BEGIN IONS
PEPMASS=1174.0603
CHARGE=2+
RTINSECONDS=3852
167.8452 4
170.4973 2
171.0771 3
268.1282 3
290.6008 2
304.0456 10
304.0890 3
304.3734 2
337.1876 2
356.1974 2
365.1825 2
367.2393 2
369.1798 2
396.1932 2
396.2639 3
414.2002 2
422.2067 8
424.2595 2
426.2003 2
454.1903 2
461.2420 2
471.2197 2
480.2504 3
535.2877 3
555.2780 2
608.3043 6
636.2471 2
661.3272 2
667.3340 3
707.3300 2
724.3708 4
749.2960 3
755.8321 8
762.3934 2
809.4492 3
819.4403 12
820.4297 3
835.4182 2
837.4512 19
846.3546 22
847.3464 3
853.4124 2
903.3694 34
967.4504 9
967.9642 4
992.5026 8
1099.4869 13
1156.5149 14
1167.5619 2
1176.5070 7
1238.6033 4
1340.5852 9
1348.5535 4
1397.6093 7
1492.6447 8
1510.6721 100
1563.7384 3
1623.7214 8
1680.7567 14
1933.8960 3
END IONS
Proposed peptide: DGLQGPVGLP(ox)GP(ox)AGPVGP(ox)P(ox)GEDGDK (toss-up)
Observed mass: 2346.106 Da
Ions assigned: 171.0771 = int P(ox)G, 268.1282 = b(3)-H2O, 396.1932 = b(4)-H2O, 414.2002 = b(4), 454.1903 = b(5)-NH3, 471.2197 = b(5), 667.3340 = b(7), 707.3300 = b(8)-NH3, 724.3708 = b(8), 755.8321 = y(16)++, 809.4492 = a(9), 819.4403 = b(9)-H2O, 820.4297 = b(9)-NH3, 837.4512 = b(9), 846.3546 = y(8), 903.3694 = y(9), 967.4504 = y(21)++, 1099.4869 = y(11), 1156.5149 = y(12), 1340.5852 = y(14), 1397.6093 = y(15), 1492.6447 = y(16)-H2O, 1510.6721 = y(16), 1623.7214 = y(17), 1680.7567 = y(18), 1933.8960 = y(21)

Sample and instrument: Species of origin: Mus musculus. Sample conditions: strain: C57BL/6J; genotype: wild type; material: peritoneum; site: original labeled patch; treatment: surface matrix labeling with NHS-biotin and distant injury; time: 24 hours post injury; extract: streptavidin pulldown of biotin-labeled matrix. Proteins were proteolysed with trypsin. Spectra were recorded on Q Exactive HF using HCD fragmentation.